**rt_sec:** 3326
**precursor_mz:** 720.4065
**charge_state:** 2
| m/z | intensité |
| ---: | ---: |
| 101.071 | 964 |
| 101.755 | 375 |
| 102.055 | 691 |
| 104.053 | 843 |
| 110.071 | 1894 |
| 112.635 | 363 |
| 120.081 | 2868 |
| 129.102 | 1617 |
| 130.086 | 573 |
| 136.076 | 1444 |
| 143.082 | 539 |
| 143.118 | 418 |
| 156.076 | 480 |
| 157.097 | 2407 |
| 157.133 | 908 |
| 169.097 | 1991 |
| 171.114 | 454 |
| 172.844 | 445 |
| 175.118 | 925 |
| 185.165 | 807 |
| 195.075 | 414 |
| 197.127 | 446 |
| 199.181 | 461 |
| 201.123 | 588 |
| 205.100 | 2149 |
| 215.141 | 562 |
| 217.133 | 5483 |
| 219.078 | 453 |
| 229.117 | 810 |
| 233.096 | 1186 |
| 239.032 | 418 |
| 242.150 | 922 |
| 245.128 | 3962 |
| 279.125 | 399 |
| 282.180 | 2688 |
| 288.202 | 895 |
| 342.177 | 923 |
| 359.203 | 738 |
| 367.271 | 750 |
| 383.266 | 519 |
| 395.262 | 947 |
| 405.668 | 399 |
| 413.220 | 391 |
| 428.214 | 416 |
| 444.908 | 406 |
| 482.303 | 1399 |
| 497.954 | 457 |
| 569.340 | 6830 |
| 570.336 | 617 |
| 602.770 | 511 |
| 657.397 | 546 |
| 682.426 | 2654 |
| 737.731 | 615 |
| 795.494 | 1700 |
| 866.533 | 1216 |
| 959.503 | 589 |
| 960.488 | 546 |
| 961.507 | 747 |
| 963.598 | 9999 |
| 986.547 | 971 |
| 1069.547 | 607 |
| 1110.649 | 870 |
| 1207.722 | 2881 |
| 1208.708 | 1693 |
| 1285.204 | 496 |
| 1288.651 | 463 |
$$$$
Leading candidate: TMPFPAIIPIPSR
Assignment confidence: confident, 99%
Alternatives: none close
PTMs: none
Theoretical neutral mass: 1438.8006 Da
Explained intensity: 54%
Backbone bonds with an ion: 8 of 12
Protein: ATP synthase, subunit F (HMP0721_0814, E6MFQ3)
Measured neutral mass: 1438.798 Da
Residues whose order the peaks leave open: T1-M2, A6-I7, P9-I10, P11-S12
Matched peaks:
104.05 imm. M
120.08 imm. F
169.10 int(PA)
175.12 y1
205.10 a2
233.10 b2
245.13 y2-NH3
282.18 int(PAI)
342.18 y3-NH3
359.20 y3
395.26 int(PAII)
413.22 int(PFPA)
482.30 y9^2
569.34 y5
682.43 y6
866.53 y8
963.60 y9
1110.65 y10
1207.72 y11

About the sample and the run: Species listed for the study: Anaerostipes caccae and Pseudoramibacter alactolyticus. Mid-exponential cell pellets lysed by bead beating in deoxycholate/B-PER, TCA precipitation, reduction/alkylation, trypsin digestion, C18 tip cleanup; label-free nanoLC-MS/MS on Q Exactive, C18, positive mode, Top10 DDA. Enzyme used for proteolysis: trypsin. The fragmentation method was HCD, and the measurements were made on Q Exactive.